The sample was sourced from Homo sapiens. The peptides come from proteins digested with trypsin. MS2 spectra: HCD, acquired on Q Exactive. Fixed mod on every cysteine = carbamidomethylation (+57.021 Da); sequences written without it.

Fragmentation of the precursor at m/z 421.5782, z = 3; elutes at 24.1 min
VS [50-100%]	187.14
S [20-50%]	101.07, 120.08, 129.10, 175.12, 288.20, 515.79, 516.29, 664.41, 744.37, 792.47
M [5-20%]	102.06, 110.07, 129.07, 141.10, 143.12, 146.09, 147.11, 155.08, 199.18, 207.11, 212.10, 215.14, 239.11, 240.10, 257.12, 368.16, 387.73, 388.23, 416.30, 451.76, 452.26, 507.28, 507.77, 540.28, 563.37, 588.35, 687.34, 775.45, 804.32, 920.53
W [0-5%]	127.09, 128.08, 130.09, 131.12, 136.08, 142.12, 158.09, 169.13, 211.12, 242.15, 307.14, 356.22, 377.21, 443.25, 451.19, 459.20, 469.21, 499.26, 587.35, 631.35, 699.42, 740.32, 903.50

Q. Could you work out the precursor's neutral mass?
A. Neutral mass = 3 × (m/z − 1.00728) = 1261.713 Da.

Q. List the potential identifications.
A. TLQQQTFKIR
Reliability: 99%
Other contenders: -

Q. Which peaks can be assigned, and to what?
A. 175.12 y1, 288.20 y2, 416.30 y3, 563.37 y4, 664.41 y5, 792.47 y6, 920.53 y7, 215.14 b2, 158.09 y1-NH3, 775.45 y6-NH3, 387.73 y6-H2O 2+, 388.23 y6-NH3 2+, 903.50 y7-NH3, 451.76 y7-H2O 2+, 452.26 y7-NH3 2+, 515.79 y8-H2O 2+, 516.29 y8-NH3 2+, 187.14 a2, 242.15 int LQ, 257.12 int QQ, 101.07 imm. Q, 120.08 imm. F

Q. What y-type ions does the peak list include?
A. y1, y2, y3, y4, y5, y6 and y7.